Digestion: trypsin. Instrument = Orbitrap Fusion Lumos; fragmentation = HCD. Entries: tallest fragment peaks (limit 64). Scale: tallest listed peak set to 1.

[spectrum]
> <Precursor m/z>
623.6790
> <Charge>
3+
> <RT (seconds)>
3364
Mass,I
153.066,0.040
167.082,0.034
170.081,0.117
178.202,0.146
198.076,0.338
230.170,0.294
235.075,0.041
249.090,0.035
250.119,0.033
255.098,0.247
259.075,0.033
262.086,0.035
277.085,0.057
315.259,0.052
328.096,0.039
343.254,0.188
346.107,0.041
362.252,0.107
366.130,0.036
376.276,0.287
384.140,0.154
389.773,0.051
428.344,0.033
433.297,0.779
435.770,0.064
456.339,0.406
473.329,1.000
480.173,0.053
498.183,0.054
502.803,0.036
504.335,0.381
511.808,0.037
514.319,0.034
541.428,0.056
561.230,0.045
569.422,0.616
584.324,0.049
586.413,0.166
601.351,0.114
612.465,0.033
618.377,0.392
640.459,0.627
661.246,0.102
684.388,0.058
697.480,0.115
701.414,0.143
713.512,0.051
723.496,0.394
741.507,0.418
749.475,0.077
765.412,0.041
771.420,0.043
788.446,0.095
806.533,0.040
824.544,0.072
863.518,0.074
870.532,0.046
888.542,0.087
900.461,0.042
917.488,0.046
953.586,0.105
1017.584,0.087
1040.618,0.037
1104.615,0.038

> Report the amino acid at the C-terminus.
K = lysine.

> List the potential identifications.
[TMT6plex]-LLLATM[Oxidation]ESM[Oxidation]NAGK[TMT6plex], 99%

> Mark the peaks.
{"whole tag": 230.17, "internal SM[Oxidation]": 235.08, "internal TM[Oxidation]": 249.09, "internal M[Oxidation]E-H2O": 259.08, "internal M[Oxidation]N": 262.09, "internal M[Oxidation]E": 277.09, "a1": 315.26, "b1": 343.25, "y1": 376.28, "a2": 428.34, "y2": 433.30, "b2": 456.34, "y3": 504.34, "a3": 541.43, "b3": 569.42, "y4-NH3": 601.35, "a4": 612.47, "y4": 618.38, "b4": 640.46, "y5-CH4SO": 701.41, "a5": 713.51, "b5-H2O": 723.50, "b5": 741.51, "y5": 765.41, "y6-CH4SO": 788.45, "b6-CH4SO": 824.54, "b6-H2O": 870.53, "b6": 888.54, "y7-CH4SO": 917.49, "b7-CH4SO": 953.59, "b7": 1017.58, "b8-CH4SO": 1040.62, "b8": 1104.62}

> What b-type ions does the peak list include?
b1, b2, b3, b4, b5, b6, b7 and b8.